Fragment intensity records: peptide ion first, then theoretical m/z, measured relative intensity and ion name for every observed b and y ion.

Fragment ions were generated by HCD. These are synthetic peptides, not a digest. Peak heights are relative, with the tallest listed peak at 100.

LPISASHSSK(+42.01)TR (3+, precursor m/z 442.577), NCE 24
211.144	21	b2
422.717	5	y7++
458.236	9	y8++
501.752	95	y9++
533.304	9	y4
558.294	100	y10++
606.820	93	y11++
620.336	19	y5
757.395	5	y6
1002.496	2	y9

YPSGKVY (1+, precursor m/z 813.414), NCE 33
182.081	2	y1
261.123	38	b2
281.150	7	y2
348.155	21	b3
405.177	18	b4
409.245	12	y3
466.266	12	y4
533.272	100	b5
553.298	5	y5
632.340	70	b6
650.351	32	y6

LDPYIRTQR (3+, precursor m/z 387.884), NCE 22
229.118	10	b2
337.209	1	y5++
418.741	4	y6++
467.267	100	y7++
524.780	11	y8++

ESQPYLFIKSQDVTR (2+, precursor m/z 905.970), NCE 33
175.119	11	y1
276.167	7	y2
345.140	10	b3
375.235	27	y3
417.227	4	y7++
442.193	5	b4
490.262	5	y4
547.304	2	y9++
603.846	11	y10++
605.257	5	b5
618.321	8	y5
685.377	5	y11++
705.353	57	y6
718.341	5	b6
733.904	90	y12++
797.933	2	y13++
833.448	75	y7
841.449	2	y14++
865.409	2	b7
946.532	69	y8
1093.600	100	y9
1206.684	38	y10
1369.747	16	y11
1466.800	68	y12

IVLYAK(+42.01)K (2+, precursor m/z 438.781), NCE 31
147.113	3	y1
213.160	48	b2
317.218	38	y2
326.244	3	b3
332.705	1	y5++
388.255	43	y3
551.319	48	y4
664.403	100	y5
763.471	20	y6